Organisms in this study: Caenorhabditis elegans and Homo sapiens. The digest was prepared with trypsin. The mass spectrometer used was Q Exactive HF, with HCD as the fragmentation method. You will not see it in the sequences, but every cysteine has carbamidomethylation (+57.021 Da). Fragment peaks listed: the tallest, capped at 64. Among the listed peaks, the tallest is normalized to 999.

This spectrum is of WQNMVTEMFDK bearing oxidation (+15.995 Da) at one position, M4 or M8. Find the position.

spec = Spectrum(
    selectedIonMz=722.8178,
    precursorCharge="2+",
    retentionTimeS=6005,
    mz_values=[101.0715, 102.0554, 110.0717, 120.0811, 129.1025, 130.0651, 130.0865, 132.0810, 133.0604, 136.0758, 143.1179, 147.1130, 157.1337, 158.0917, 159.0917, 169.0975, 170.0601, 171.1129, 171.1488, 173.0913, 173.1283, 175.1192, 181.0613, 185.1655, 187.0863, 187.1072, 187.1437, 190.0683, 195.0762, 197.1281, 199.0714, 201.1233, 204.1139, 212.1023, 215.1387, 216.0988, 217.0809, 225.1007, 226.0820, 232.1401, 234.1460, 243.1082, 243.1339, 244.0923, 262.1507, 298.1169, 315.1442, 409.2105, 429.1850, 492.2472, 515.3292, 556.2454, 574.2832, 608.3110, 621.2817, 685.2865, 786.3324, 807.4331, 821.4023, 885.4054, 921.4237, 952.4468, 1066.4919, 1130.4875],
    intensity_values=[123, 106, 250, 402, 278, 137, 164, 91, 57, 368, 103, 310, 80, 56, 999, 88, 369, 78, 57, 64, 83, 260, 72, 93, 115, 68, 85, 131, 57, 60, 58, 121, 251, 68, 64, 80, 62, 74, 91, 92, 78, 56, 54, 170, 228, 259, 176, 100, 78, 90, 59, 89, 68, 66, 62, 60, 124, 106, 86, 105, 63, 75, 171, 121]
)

y4 at 556.2454, y6 at 786.3324 and y7 at 885.4054: consistent with M8, not with M4. Site = M8; peptide = WQNMVTEM(ox)FDK.

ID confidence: high
What each peak is: 159.0917 Imm-W | 120.0811 Imm-F | 147.1130 y1 | 129.1025 y1-18 | 298.1169 b2-17 | 315.1442 b2 | 1066.4919 y9-64 | 130.0865 y1-17 | 786.3324 y6 | 101.0715 Imm-Q | 1130.4875 y9 | 102.0554 Imm-E | 885.4054 y7 | 409.2105 y3 | 492.2472 y4-64 | 556.2454 y4 | 821.4023 y7-64 | 429.1850 b3 | 952.4468 y8-64 | 685.2865 y5